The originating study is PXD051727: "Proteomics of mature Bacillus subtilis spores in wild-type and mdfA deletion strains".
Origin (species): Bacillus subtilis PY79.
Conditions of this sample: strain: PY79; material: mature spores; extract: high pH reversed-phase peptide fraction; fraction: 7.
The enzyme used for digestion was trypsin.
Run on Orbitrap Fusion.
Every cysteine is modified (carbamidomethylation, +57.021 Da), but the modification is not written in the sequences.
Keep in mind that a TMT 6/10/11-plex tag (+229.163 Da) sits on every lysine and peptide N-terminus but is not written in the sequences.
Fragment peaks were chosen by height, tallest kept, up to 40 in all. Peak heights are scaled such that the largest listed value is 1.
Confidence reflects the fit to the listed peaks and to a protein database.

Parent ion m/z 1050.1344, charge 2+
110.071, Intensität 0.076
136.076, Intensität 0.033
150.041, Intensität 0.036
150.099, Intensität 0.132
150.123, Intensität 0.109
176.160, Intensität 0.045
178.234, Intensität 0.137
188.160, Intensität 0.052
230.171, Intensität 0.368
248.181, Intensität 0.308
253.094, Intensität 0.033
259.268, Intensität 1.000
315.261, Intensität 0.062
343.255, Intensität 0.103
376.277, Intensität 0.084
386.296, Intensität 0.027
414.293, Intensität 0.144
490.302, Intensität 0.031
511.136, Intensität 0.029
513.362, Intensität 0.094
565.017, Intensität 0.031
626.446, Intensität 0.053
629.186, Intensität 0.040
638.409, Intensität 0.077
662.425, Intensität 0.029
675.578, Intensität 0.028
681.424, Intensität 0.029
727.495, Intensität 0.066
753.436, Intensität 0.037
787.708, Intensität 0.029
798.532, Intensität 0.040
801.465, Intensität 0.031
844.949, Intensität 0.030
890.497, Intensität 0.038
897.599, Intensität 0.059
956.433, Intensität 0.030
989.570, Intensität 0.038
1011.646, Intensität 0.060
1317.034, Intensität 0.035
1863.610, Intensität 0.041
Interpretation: LAVLTAVNVVHDYVK (prob. 99%)
Modified residues: only the fixed ones | Elemental formula: C92[13C]8H165N21[15N]2O25 | Monoisotopic mass: 2098.2556 Da | Precursor error: -0.6 ppm | Intensity explained: 39% | Source protein: Cell division protein ZapA (zapA, P94542) | Taxon: Bacillus subtilis | Measured neutral mass: 2098.254 Da | Residues whose order the peaks leave open: Y13-V14
Peak identities:
- 110.07: Imm-H
- 136.08: Imm-Y
- 230.17: cleaved tag
- 315.26: a1
- 343.26: b1
- 376.28: y1
- 386.30: a2
- 414.29: b2
- 513.36: b3
- 626.45: b4
- 638.41: y3
- 727.50: b5
- 753.44: y4
- 798.53: b6
- 890.50: y5
- 897.60: b7
- 989.57: y6
- 1011.65: b8